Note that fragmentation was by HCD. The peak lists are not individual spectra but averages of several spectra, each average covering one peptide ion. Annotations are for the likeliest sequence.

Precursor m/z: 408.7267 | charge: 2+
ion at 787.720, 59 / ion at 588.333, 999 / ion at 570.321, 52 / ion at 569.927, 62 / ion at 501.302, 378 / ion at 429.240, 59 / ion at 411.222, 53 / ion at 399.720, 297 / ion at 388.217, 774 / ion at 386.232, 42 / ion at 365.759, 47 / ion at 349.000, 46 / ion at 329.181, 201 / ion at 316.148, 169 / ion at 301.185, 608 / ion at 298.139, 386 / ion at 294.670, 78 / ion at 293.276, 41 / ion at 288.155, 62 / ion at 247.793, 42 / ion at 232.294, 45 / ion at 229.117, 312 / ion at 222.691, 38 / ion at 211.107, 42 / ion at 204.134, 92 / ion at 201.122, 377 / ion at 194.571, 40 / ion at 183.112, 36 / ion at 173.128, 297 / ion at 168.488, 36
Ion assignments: {"588.333": "y6", "388.217": "y4", "301.185": "y3", "298.139": "b3-H2O", "501.302": "y5", "201.122": "a2", "229.117": "b2", "399.720": "precursor-H2O^2+", "316.148": "b3", "204.134": "y2", "294.670": "y6^2+", "288.155": "a3", "411.222": "b4-H2O", "570.321": "y6-H2O", "211.107": "b2-H2O"}
Candidates:
1) S[Formyl]LSLSPGK: very likely
PTMs: formylation on S1
Molecular formula: C35H61N9O13
Theoretical neutral mass: 815.4389 Da
Share of listed intensity explained: 81%
Bond coverage: 5 of 7
Stretches of unproven order: S1-L2, G7-K8